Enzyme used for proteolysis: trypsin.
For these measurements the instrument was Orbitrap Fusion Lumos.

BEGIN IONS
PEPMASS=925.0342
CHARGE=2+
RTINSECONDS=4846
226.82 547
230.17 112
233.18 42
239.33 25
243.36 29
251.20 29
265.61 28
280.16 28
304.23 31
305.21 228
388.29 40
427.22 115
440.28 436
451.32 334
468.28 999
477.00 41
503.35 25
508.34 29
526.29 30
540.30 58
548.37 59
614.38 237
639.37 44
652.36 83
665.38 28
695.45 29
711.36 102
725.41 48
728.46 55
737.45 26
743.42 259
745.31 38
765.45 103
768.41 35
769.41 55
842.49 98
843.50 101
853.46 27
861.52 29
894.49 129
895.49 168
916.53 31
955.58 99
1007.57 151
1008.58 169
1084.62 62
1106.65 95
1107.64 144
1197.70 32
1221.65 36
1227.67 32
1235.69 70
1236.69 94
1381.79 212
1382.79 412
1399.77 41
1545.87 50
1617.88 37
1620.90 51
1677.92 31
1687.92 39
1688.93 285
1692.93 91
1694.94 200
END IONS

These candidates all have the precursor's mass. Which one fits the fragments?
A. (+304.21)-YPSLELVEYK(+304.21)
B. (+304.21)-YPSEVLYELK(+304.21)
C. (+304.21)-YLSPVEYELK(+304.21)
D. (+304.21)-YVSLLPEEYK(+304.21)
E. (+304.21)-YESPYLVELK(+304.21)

Which one? A, (+304.21)-YPSLELVEYK(+304.21).

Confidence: 99%
Peaks accounted for:
tag ion	305.21
int(PSLE)	427.22
a1	440.28
y1	451.32
b1	468.28
int(PSLEL)	540.30
y2	614.38
int(PSLELV)	639.37
b3	652.36
y3-H2O	725.41
a4	737.45
y3	743.42
b4	765.45
y4	842.49
y4 M+1	843.50
b5	894.49
precursor-NH3^2+	916.53
y5	955.58
b6	1007.57
b6 M+1	1008.58
y6	1084.62
b7	1106.65
y7	1197.70
b8	1235.69
b8 M+1	1236.69
y9	1381.79